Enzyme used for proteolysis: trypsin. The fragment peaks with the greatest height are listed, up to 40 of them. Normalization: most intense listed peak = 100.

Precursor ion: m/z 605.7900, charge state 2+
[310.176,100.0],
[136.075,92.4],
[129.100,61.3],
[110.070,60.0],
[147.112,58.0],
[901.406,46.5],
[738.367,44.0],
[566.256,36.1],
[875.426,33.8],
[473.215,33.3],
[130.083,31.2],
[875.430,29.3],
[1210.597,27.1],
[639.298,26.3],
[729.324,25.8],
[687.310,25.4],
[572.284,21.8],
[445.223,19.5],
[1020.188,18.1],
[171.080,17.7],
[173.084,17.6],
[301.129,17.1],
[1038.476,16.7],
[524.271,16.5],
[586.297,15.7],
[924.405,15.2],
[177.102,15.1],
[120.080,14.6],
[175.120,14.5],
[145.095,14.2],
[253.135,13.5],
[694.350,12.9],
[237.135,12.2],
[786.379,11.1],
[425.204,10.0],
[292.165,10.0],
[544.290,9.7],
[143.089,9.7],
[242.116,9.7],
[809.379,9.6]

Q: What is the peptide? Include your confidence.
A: ATYHVDVDYK
P(correct): 99%
Lower-ranked matches: nothing close

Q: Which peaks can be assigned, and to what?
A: 110.070 [imm. H], 136.075 [imm. Y], 145.095 [a(2)], 147.112 [y(1)], 237.135 [internal-HV], 292.165 [y(2)-H2O], 301.129 [internal-YH], 310.176 [y(2)], 425.204 [y(3)], 473.215 [b(4)], 524.271 [y(4)], 544.290 [a(5)], 572.284 [b(5)], 639.298 [y(5)], 687.310 [b(6)], 738.367 [y(6)], 786.379 [b(7)], 875.426 [y(7)], 901.406 [b(8)]

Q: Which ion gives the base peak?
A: The ion at m/z 310.176 is y(2), corresponding to the last 2 residues (YK), charge 1+.

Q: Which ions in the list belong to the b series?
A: b4, b5, b6, b7 and b8.

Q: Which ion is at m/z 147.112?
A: The m/z 147.112 peak is y(1), meaning the last residue (K), charge 1+.